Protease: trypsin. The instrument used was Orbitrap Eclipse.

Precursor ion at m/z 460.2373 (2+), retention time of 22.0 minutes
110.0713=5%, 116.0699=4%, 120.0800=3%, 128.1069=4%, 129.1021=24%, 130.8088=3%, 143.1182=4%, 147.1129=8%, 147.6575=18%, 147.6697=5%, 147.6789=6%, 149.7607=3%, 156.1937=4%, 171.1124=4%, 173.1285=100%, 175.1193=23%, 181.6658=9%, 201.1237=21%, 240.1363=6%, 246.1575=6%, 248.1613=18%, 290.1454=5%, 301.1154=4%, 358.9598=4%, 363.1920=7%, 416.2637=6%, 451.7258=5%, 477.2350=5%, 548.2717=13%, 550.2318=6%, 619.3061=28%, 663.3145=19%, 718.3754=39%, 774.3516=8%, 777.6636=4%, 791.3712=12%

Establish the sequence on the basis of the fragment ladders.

The precursor, m/z 460.2373 with charge state 2+, has neutral mass 918.460 Da.

The y ions, taken from the C-terminus, build up from water plus a proton (19.018):
y1 175.1193: +156.1015 = R
y2 290.1454: +115.0261 = D
y4 550.2318: +260.0864 = a gap, perhaps E + M
y5 663.3145: +113.0827 = L/I
y6 791.3712: +128.0567 = Q
From the final y ion to the full peptide (MH+): 128.10 = K

These singly charged ions give only part of the sequence: KQL<260.0864>DR. Mass does not tell L from I, so L stands for either.

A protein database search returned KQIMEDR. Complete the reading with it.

260.0864 Da is ME, whose residues add up to 260.083.
Its calculated mass is 918.459 Da, and the precursor gives 918.460.

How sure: very high
Peak assignments: y1 175.1193; b2-NH3 240.1363; y2 290.1454; prec-NH3++ 451.7258; y4 550.2318; y5 663.3145; y6-NH3 774.3516; y6 791.3712
Likely interfering peptide: TVVAANDTK, 2+, precursor 459.75. Ions: y1 147.1129; b2 201.1237; y2 248.1613; y4 477.2350; y5 548.2717; y6 619.3061; y7 718.3754